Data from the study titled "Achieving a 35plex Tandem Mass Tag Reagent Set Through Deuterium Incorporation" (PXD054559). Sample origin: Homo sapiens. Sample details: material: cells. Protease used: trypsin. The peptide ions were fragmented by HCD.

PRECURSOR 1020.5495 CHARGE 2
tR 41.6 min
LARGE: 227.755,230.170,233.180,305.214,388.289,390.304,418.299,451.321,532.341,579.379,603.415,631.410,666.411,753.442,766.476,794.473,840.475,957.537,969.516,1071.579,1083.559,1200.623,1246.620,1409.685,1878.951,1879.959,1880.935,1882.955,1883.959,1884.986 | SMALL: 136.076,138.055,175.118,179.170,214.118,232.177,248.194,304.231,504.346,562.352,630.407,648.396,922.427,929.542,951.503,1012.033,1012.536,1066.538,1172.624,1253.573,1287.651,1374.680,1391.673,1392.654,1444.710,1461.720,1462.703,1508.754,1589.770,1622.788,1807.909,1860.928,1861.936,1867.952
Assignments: y1 at 451.32, y2 at 579.38, y3 at 666.41, y4 at 753.44, y5 at 840.48, y6 at 969.52, y7 at 1083.56, y8 at 1246.62, y9 at 1409.69, y10 at 1508.75, y11 at 1622.79, b1 at 418.30, b2 at 532.34, b3 at 631.41, b4 at 794.47, b5 at 957.54, b6 at 1071.58, b7 at 1200.62, b8 at 1287.65, b9 at 1374.68, b10 at 1461.72, b11 at 1589.77, y2-NH3 at 562.35, y3-H2O at 648.40, y6-H2O at 951.50, y7-NH3 at 1066.54, y9-H2O at 1391.67, y9-NH3 at 1392.65, a1 at 390.30, a2 at 504.35, a3 at 603.42, a4 at 766.48, a5 at 929.54, a7 at 1172.62, p-NH3^2+ at 1012.03, int. NV at 214.12, imm Y at 136.08, whole tag at 305.21, p-NH3^2+ isotope at 1012.54
Possible identities: {"[TMTpro]-INVYYNESSSQK[TMTpro]": 0.99}
Molecular formula: C78[13C]14H144N18[15N]4O29
Calculated monoisotopic mass: 2039.0821 Da
Precursor mass error: +1.2 ppm
Backbone bonds with an ion: 11 of 11
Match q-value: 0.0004
Order taken from the database: none